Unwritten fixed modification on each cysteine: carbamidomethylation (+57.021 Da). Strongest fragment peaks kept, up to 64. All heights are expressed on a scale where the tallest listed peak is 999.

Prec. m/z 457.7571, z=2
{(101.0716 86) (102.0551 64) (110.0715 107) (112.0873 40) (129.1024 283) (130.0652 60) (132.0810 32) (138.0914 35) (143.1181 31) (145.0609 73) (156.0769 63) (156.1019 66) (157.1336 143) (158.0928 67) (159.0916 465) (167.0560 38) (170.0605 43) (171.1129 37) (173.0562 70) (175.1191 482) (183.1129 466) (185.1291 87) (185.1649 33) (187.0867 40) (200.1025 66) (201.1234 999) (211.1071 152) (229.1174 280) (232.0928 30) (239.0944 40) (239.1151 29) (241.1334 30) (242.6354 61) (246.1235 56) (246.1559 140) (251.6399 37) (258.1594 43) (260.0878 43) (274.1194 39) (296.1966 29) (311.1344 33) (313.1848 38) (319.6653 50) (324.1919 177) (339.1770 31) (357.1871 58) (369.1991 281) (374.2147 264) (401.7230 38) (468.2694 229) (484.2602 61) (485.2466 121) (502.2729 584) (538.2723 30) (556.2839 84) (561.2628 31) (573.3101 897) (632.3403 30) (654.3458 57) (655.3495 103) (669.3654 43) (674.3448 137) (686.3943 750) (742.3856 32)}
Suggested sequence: EVLAQQAR - 0.99
Modifications: none | Chemical formula: C38H67N13O13 | Monoisotopic mass: 913.4981 Da | Bonds covered: 6 of 7 | Species: Chlamydomonas reinhardtii | Residues whose order the peaks leave open: E1-V2
Fragment matches:
175.1191,y1
246.1559,y2
374.2147,y3
502.2729,y4
251.6399,y4(2+)
573.3101,y5
686.3943,y6
229.1174,b2
158.0928,y1-17
357.1871,y3-17
484.2602,y4-18
485.2466,y4-17
556.2839,y5-17
211.1071,b2-18
324.1919,b3-18
102.0551,a1
201.1234,a2
157.1336,int LA-28
185.1291,int LA
200.1025,int AQ
313.1848,int LAQ
101.0716,immonium Q
112.0873,immonium R-17
Probably co-isolated: DGSWVGHR (2+, m/z 457.22): b2 173.0562, b3 260.0878, y3 369.1991, y4 468.2694, y5 654.3458

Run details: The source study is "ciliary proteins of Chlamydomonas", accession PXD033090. The sample originates from Chlamydomonas reinhardtii. The study asks how different transition zone proteins control the protein composition of cilia in Chlamydomonas reinhardtii. Cilia were isolated from wild type and three transition zone mutants (tctn1, cep290, nphp4) and profiled by label-free proteomics. The sample: strain: 21gr (CC-1690, mt+); genotype: wild type; material: cilia. The digest was prepared with trypsin. Spectra were acquired by HCD fragmentation; the instrument was Q Exactive HF.